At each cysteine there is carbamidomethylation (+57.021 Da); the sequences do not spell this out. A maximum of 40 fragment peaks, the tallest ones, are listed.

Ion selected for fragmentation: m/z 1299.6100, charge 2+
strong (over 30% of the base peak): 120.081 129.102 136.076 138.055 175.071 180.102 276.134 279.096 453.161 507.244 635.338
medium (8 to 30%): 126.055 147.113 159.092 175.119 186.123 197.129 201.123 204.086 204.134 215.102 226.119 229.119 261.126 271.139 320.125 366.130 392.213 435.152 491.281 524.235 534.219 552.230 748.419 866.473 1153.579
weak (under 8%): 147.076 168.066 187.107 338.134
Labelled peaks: F immonium (120.081); y1-H2O (129.102); Y immonium (136.076); a2 (147.076); y1 (147.113); b2 (175.071); y2-H2O (186.123); y2-NH3 (187.107); y2 (204.134); internal-DV (215.102); internal-FQ (276.134); internal-YD (279.096); b3-H2O (320.125); b3 (338.134); internal-SYD (366.130); y4 (392.213); b4-H2O (435.152); b4 (453.161); y5 (507.244); a5 (524.235); b5-H2O (534.219); b5 (552.230); y6 (635.338); y7 (748.419); y11 (1153.579)
Sequence: SSYDVFQLEFNDGAYNIKDSTGK (99%)
Mods: none | Chemical formula: C115H168N28O41 | Monoisotopic mass: 2597.1922 Da | Precursor error: +5.1 ppm | Explained intensity: 69% | Bonds covered: 11 of 22 | Protein: Fascin (FSCN1, Q16658) | Location: 409-431 | Organism: Homo sapiens

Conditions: The material is from Homo sapiens. Sample conditions: material: primary fibroblasts; treatment: untreated control; extract: cytoplasmic fraction; method: LC-MS/MS data-dependent, Q Exactive, label-free. The protease here was trypsin. Dissociation method: HCD.